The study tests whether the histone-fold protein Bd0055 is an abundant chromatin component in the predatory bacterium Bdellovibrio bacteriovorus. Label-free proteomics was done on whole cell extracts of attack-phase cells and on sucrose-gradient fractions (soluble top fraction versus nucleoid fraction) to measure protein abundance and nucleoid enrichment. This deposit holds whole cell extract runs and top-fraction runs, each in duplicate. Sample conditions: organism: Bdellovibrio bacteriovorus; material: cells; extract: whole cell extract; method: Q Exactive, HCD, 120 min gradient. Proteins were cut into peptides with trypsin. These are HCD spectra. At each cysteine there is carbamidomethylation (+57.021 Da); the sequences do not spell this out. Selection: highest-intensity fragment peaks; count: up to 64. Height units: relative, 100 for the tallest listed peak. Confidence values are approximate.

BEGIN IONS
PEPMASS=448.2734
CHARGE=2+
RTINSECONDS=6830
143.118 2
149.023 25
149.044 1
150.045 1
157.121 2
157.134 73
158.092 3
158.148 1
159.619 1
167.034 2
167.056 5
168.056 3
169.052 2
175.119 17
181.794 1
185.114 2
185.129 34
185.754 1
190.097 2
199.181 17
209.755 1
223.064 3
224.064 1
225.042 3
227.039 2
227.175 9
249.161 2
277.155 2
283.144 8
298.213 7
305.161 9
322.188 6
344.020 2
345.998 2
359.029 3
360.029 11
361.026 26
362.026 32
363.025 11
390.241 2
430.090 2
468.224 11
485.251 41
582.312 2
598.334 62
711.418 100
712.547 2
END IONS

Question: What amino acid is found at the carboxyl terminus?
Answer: It is arginine (R).

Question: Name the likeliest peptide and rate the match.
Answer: AILLYFR
Match confidence: confident, 99%

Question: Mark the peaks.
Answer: 175.119 -> y1 | 322.188 -> y2 | 485.251 -> y3 | 598.334 -> y4 | 711.418 -> y5 | 185.129 -> b2 | 298.213 -> b3 | 158.092 -> y1-NH3 | 305.161 -> y2-NH3 | 468.224 -> y3-NH3 | 157.134 -> a2 | 199.181 -> internal IL-CO | 227.175 -> internal IL | 249.161 -> internal LY-CO | 277.155 -> internal LY | 390.241 -> internal LLY